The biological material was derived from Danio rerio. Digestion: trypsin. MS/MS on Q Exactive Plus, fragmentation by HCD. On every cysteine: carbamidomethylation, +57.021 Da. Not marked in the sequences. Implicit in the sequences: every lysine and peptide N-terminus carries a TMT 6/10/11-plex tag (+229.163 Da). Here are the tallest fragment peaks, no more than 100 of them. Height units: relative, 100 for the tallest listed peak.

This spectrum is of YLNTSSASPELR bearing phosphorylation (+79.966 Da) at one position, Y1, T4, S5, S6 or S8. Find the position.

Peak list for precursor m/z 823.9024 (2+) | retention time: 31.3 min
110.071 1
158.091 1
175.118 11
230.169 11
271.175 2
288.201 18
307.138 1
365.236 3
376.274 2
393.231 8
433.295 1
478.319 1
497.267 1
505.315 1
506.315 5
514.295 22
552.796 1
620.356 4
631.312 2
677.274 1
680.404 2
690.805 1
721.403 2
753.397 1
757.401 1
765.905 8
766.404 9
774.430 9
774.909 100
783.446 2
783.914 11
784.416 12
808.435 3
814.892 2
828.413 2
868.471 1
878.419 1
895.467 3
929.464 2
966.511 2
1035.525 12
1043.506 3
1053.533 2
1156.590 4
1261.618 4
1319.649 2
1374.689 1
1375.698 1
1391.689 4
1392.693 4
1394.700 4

What is seen for b6 at 895.467 and b7 at 966.511 fits S8 and does not fit S6. For b5 at 808.435, b6 at 895.467 and b7 at 966.511, S8 gives a match and placement on S5 gives none. What is seen for b4 at 721.403, b5 at 808.435 and b6 at 895.467 fits S8 and does not fit T4. It is on S8, making the peptide YLNTSSAS[+79.9663]PELR.

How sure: confident, 99%
Labelled peaks:
precursor-H3PO4^2+ 774.91
y4 514.30
y2 288.20
b8-H3PO4 1035.53
intact tag 230.17
y1 175.12
b1 393.23
b2 506.32
b3 620.36
y11-H3PO4 1156.59
b10-H3PO4 1261.62
a1 365.24
y10-H3PO4 1043.51
b6 895.47
b5 808.44
b4 721.40
precursor-H2O^2+ 814.89
y2-NH3 271.18
y9-H3PO4 929.46
b7 966.51
y8-H3PO4 828.41
y4-NH3 497.27
a2 478.32
y1-NH3 158.09